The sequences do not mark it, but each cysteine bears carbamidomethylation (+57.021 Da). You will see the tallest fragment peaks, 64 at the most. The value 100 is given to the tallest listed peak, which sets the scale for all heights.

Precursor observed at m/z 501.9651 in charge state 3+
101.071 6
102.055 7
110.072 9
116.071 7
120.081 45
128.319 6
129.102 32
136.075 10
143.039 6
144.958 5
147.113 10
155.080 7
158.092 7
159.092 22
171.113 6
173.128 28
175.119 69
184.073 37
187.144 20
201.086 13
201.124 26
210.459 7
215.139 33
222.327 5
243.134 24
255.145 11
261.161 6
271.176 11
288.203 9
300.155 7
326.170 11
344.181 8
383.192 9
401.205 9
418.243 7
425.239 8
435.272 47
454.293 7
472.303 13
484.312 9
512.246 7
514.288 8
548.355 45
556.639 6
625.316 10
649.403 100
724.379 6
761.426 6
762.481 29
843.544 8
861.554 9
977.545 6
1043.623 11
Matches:
- IETVAEVLTLFLR | 0.99
Modifications: none | Formula: C70H118N16O20 | Calculated monoisotopic mass: 1502.8708 Da | Precursor mass error: +1.8 ppm | Bonds covered: 10 of 12 | Species: Neurospora crassa | Measured neutral mass: 1502.873 Da
Labelled peaks:
- y(1) +R, 175.119
- y(2) +L, 288.203
- y(3) +F, 435.272
- y(4) +L, 548.355
- y(5) +T, 649.403
- y(6) +L, 762.481
- y(7) +V, 861.554
- b(2) +IE, 243.134
- b(3) +T, 344.181
- b(5) +VA, 514.288
- y(1)-NH3, 158.092
- y(2)-NH3, 271.176
- y(3)-NH3, 418.243
- y(7)-H2O, 843.544
- y(9)-H2O, 1043.623
- b(3)-H2O, 326.170
- b(4)-H2O, 425.239
- b(6)-H2O, 625.316
- a(2), 215.139
- int VA, 171.113
- int TV-CO, 173.128
- int AE, 201.086
- int TV, 201.124
- int LF, 261.161
- int VAE, 300.155
- int ETVA, 401.205
- Imm-E, 102.055
- Imm-F, 120.081

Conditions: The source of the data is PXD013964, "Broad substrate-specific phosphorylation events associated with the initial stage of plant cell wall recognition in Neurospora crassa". organism=Neurospora crassa. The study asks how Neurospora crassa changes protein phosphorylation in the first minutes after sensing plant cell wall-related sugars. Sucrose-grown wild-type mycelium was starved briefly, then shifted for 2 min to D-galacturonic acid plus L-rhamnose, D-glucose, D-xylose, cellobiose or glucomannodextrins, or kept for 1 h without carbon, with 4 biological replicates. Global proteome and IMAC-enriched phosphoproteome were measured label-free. Sample details: strain: FGSC 2489; genotype: wild type; medium: Vogel's salts, pre-grown on 2% sucrose; treatment: glucomannodextrins; dose: 2 mM; time: 2 minute. Proteolysis was carried out with trypsin. Mass spectrometer used: Q Exactive.